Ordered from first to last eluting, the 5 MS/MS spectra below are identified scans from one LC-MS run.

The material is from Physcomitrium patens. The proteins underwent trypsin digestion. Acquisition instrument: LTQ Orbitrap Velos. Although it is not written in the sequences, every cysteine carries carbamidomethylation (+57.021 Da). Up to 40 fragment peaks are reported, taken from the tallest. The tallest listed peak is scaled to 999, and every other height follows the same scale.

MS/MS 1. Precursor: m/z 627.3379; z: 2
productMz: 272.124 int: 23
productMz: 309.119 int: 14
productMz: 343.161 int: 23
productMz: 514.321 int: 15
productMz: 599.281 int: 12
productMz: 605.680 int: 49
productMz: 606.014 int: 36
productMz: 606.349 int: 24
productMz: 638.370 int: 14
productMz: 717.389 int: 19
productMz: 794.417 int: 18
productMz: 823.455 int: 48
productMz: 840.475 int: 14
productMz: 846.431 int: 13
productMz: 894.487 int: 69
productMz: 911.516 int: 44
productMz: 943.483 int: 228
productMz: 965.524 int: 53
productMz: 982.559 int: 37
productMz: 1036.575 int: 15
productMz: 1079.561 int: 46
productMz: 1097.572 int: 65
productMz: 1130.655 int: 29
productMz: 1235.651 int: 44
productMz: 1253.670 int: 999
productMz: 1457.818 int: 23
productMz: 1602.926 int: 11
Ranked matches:
1) (+42.01)-SAAAANANLPRR | 90%
Share of listed intensity explained: 70%; Backbone bonds with an ion: 5 of 11; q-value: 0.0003; From protein: UBC core domain-containing protein (LOC112292933, A9SCM3); Residues whose order the peaks leave open: S1-A3, N6-A7, N8-R11
Fragment matches:
840.475 y7
911.516 y8
982.559 y9
272.124 b3
343.161 b4
599.281 b7
1079.561 b11
638.370 y5-NH3
823.455 y7-NH3
894.487 y8-NH3
965.524 y9-NH3
1036.575 y10-NH3
1253.670 p

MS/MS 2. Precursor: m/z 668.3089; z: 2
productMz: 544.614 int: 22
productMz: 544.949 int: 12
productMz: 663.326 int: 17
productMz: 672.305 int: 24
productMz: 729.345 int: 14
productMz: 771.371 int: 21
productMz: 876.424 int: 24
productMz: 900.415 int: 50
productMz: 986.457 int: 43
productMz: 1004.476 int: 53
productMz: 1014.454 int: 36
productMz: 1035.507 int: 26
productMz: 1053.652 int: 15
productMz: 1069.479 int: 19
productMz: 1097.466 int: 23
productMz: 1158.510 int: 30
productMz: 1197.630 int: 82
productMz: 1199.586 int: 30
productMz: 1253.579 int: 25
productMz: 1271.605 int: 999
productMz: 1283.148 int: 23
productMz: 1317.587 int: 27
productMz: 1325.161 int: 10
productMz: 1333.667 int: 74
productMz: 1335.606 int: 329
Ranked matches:
1) (-17.03)-QRQFEVENM(+15.99)R | 90%
Share of listed intensity explained: 26%; Backbone bonds with an ion: 4 of 9; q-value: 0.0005; From protein: serine--tRNA ligase (LOC112290605, A0A7I4AHZ5); Residues whose order the peaks leave open: Q1-E5, M9-R10
Fragment matches:
672.305 b5
771.371 b6
900.415 b7
1014.454 b8
876.424 y7-CH4SO
1004.476 y8-CH4SO
1335.606 p

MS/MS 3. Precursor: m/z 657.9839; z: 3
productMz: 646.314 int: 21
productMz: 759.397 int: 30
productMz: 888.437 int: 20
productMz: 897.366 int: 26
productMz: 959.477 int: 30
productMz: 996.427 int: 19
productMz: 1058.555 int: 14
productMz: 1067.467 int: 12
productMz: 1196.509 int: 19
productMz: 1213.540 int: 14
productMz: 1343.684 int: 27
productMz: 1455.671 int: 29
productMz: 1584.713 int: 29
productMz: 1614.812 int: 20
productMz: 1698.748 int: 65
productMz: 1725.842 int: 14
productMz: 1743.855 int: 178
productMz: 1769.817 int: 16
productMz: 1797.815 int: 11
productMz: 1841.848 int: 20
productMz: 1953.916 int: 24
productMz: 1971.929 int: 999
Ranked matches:
1) (+42.01)-ADERDREVAELEENVR | 99%
Share of listed intensity explained: 99%; Backbone bonds with an ion: 12 of 15; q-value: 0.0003; From protein: Water stress and hypersensitive response domain-containing protein (LOC112276081, A9S5H6); Residues whose order the peaks leave open: A1-D2, R4-D5, R6-E7
Fragment matches:
646.314 y5
759.397 y6
888.437 y7
959.477 y8
1058.555 y9
1343.684 y11
1614.812 y13
1743.855 y14
1213.540 b10
1455.671 b12
1584.713 b13
1698.748 b14
1797.815 b15
1725.842 y14-H2O
1841.848 y15-NH3
897.366 b7-NH3
996.427 b8-NH3
1067.467 b9-NH3
1196.509 b10-NH3
1769.817 a15
1971.929 p

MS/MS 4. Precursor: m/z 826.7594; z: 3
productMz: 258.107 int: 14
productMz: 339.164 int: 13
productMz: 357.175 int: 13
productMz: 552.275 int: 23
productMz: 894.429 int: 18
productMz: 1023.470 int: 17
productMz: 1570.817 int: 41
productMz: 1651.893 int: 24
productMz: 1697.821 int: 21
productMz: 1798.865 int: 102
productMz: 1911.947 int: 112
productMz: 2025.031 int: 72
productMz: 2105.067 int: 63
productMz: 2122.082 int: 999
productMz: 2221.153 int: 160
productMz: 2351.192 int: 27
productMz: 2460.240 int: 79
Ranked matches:
1) QEVPLITGRFNSLEQVDEFTR | 90%
Share of listed intensity explained: 91%; Backbone bonds with an ion: 9 of 20; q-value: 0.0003; From protein: Cytochrome b559 subunit alpha (psbE, Q6YXL9); Residues whose order the peaks leave open: Q1-E2, G8-L13, Q15-D17, E18-R21
Fragment matches:
552.275 y4
894.429 y7
1023.470 y8
1697.821 y14
1798.865 y15
1911.947 y16
2025.031 y17
2122.082 y18
2221.153 y19
258.107 b2
357.175 b3
2105.067 y18-NH3
339.164 b3-H2O

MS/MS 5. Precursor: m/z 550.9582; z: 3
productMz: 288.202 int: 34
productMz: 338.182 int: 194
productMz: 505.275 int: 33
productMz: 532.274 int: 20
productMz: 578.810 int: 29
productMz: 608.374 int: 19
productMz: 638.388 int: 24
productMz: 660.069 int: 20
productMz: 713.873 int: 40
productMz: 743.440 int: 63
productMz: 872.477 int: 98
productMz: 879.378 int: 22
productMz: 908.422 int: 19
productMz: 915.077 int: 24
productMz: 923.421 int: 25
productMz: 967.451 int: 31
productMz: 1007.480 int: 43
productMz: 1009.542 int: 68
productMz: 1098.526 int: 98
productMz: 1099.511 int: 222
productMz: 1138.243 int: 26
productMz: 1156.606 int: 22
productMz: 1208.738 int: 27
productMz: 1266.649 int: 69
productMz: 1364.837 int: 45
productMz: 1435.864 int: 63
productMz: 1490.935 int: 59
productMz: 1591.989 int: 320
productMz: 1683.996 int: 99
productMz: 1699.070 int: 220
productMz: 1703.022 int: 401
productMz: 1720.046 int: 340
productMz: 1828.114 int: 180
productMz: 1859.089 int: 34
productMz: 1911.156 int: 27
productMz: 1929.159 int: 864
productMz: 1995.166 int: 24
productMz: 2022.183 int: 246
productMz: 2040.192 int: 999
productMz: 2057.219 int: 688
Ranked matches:
1) (-17.03)-QLAAQFHEVQLDLR | 90%
Share of listed intensity explained: 9%; Backbone bonds with an ion: 7 of 13; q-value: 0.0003; Residues whose order the peaks leave open: Q1-L2, A3-Q5, Q10-D12, L13-R14
Fragment matches:
288.202 y2
743.440 y6
872.477 y7
1009.542 y8
505.275 y8 2+
1156.606 y9
578.810 y9 2+
713.873 y12 2+
908.422 b8
1007.480 b9
1266.649 y10-H2O